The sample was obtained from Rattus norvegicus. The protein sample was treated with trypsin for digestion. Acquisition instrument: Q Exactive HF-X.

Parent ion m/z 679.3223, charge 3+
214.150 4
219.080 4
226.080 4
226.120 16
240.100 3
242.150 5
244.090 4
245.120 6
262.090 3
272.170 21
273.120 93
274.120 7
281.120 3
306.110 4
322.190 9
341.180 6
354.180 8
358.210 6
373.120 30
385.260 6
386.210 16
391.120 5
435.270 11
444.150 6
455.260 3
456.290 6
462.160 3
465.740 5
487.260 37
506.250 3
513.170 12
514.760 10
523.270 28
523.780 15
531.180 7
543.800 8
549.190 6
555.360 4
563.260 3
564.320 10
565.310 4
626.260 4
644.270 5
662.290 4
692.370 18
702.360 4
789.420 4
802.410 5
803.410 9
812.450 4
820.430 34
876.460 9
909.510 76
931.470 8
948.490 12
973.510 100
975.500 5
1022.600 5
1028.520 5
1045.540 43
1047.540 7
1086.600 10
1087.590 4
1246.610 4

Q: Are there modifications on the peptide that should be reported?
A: Yes, this peptide carries oxidation on M3.

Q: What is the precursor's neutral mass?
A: Applying (m/z − 1.00728) × 3 yields 2034.945 Da.

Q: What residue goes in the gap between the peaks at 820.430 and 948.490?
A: The two peaks differ by 128.060; this matches glutamine (Q), residue mass 128.059.

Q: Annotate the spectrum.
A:
- y_2, 322.190
- y_3, 435.270
- y_4, 564.320
- y_5, 692.370
- y_6, 820.430
- y_7, 948.490
- y_8, 1045.540
- y_8^2, 523.270
- y_10, 1246.610
- b_2, 244.090
- b_4, 462.160
- b_5, 549.190
- b_6, 662.290
- y_6-H2O, 802.410
- y_6-NH3, 803.410
- y_7-NH3, 931.470
- y_7-H2O^2, 465.740
- y_8-NH3, 1028.520
- y_8-NH3^2, 514.760
- b_2-H2O, 226.080
- b_3-H2O, 373.120
- b_4-H2O, 444.150
- b_5-H2O, 531.180
- b_6-H2O, 644.270
- int M[Oxidation]AS, 306.110

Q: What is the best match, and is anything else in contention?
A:
- ENM[Oxidation]ASLQSNPQQQELFR [confident]

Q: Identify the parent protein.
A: Very long-chain specific acyl-CoA dehydrogenase, mitochondrial (Acadvl, P45953), residues 616 to 632.